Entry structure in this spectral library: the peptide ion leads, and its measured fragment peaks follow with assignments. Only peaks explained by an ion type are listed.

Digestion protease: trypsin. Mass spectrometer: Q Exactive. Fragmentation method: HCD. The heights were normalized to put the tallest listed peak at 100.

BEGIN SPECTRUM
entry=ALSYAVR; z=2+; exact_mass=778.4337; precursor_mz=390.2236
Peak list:
86.097[100] Imm-L/I
157.133[55] a2
595.321[24] y5
72.081[21] Imm-V
136.076[15] Imm-Y
143.118[15] internal AV-CO
175.119[15] y1
185.128[12] b2
60.045[9] Imm-S
345.224[8] y3
171.113[5] internal AV
508.291[4] y4
223.107[3] internal SY-CO
251.103[3] internal SY
201.124[3] internal LS
173.128[3] internal LS-CO
334.176[2] internal YAV
257.161[2] y2-NH3
322.140[1] internal SYA
112.087[1] Imm-R-NH3
183.113[1] internal LS-H2O
END SPECTRUM
Conf.: strong

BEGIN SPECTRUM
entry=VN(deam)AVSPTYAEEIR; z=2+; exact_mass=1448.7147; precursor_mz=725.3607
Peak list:
978.487[100] y8
1065.520[92] y9
286.139[56] b3
136.076[34] Imm-Y
175.119[32] y1
1164.587[31] y10
357.213[23] a4
489.747[18] y8^2
258.145[16] a3
215.103[14] b2
288.203[13] y2
716.353[13] precursor-H2O^2
373.172[11] internal N(deam)AVS
187.107[11] a2
385.208[10] b4
617.327[10] y5
780.388[9] y6
454.232[9] b5-H2O
533.262[8] y9^2
END SPECTRUM
Conf.: very strong

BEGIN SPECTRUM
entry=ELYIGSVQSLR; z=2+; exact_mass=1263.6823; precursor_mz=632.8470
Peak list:
746.414[100] y7
136.076[75] Imm-Y
243.133[35] b2
859.499[35] y8
215.139[34] a2
1022.560[21] y9
175.119[17] y1
406.196[15] b3
689.393[14] y6
503.292[12] y4
388.186[11] b3-H2O
375.233[9] y3
559.318[7] y10-H2O^2
728.401[7] y7-H2O
602.363[6] y5
225.123[6] b2-H2O
101.071[6] Imm-Q
258.144[5] internal IGS
102.055[4] a1
158.092[4] y1-NH3
288.202[3] y2
END SPECTRUM
Conf.: very strong

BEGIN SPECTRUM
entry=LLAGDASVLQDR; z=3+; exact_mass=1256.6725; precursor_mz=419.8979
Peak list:
531.288[100] y4
418.204[64] y3
199.180[34] a2
175.119[32] y1
630.356[20] y5
244.093[18] internal QD
227.175[15] b2
717.389[14] y6
290.145[13] y2
401.178[12] y3-NH3
266.147[9] y4^2
610.316[8] b7-H2O
315.130[8] internal AGDA
357.177[8] internal LQD
470.262[7] b5
185.165[7] internal VL-CO
788.420[6] y7
129.065[6] internal AG
185.129[5] internal LA
242.150[5] internal LQ
159.113[5] internal SV-CO
257.634[5] y4-NH3^2
159.076[4] internal AS
101.071[4] Imm-Q
628.328[4] b7
157.133[4] internal LA-CO
298.211[3] b3
400.191[3] y3-H2O
514.256[3] y4-NH3
213.159[3] internal VL
541.294[3] b6
158.092[3] y1-NH3
273.118[3] y2-NH3
112.087[2] Imm-R-NH3
942.466[2] y9-H2O
903.447[1] y8
600.330[1] a7
709.387[1] b8-H2O
187.107[1] internal SV
331.123[1] internal GDAS
END SPECTRUM
Conf.: very strong